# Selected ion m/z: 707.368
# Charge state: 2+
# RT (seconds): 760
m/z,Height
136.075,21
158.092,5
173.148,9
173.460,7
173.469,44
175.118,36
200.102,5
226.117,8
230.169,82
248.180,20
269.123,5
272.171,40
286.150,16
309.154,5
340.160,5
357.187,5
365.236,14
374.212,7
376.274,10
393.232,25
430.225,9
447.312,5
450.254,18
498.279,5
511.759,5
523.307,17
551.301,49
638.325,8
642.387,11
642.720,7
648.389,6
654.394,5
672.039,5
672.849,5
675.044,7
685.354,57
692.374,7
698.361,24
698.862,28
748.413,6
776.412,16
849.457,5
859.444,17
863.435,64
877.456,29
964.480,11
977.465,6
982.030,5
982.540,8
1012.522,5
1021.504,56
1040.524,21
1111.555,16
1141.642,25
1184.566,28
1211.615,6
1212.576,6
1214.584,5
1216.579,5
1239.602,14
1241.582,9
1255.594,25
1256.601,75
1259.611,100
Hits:
* [+229.1629]-YGTPQTYAQR | 99%
Modifications: a TMT 6/10/11-plex tag on the N-terminus; Bonds covered: 8 of 9; Protein: Uncharacterized protein (CTHT_0000870, G0RYX0); Protein positions: 273-282; Species: Chaetomium thermophilum; Measured neutral mass: 1412.721 Da
Peak assignments:
175.12  y1
374.21  y3
638.33  y5
863.44  y7
964.48  y8
1021.50  y9
393.23  b1
450.25  b2
551.30  b3
776.41  b5
877.46  b6
1040.52  b7
1111.56  b8
158.09  y1-NH3
286.15  y2-NH3
357.19  y3-NH3
859.44  b6-H2O
365.24  a1
523.31  a3
748.41  a5
1012.52  a7
698.36  precursor-H2O 2+
698.86  precursor-NH3 2+
200.10  int AQ
226.12  int PQ
136.08  immonium Y
230.17  whole tag

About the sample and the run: Species sampled: Thermochaetoides thermophila. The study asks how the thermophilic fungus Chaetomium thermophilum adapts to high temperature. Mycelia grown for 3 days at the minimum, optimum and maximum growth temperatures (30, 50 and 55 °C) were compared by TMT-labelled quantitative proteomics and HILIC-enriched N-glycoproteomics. The protein sample was treated with trypsin for digestion. How were the spectra acquired? On Q Exactive Plus, using HCD.